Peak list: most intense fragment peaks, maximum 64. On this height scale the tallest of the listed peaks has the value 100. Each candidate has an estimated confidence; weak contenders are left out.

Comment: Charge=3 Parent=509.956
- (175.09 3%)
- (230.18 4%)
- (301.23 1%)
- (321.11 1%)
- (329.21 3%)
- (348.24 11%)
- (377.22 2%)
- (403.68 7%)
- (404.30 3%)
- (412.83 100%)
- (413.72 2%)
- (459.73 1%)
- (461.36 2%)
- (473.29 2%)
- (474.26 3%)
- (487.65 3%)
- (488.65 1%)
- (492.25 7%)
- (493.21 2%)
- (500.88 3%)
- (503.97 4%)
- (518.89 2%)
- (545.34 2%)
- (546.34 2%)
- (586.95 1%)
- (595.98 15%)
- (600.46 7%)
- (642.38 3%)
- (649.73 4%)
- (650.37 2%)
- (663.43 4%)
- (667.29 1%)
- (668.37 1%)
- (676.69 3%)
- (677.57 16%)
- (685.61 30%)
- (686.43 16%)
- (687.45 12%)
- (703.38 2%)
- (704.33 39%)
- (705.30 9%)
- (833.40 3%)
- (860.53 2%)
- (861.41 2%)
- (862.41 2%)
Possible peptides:
- (tmt)-VYPDEK(tmt)YR (0.99)
PTMs: a TMT 6/10/11-plex tag on the N-terminus and a TMT 6/10/11-plex tag on K6; Formula: C65[13C]8H112N14[15N]2O19; Monoisotopic mass: 1526.8499 Da; Bonds covered: 6 of 7; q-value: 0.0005; Measured neutral mass: 1526.846 Da; Order not fixed by the main ion series: P3-D4
Ion assignments:
- 175.09: y1
- 329.21: b1
- 348.24: y3++
- 403.68: y4-H2O++
- 412.83: y4++
- 474.26: b2-H2O
- 492.25: b2
- 493.21: b2 isotope
- 503.97: p-H2O+++
- 595.98: b6++
- 600.46: y7++
- 677.57: b7++
- 704.33: b4
- 705.30: b4 isotope
- 833.40: b5

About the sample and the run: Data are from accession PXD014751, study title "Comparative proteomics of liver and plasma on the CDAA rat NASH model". The sample was prepared from Rattus norvegicus. Sample details: strain: Han Wistar (RjHan:WI); time: 12 weeks on diet; diet: CDAA and CSAA animals mixed in one TMT plex. Peptides were generated by digestion with trypsin. Data were collected with CID fragmentation on Orbitrap Fusion Lumos. Fragment tolerance: 0.5 m/z.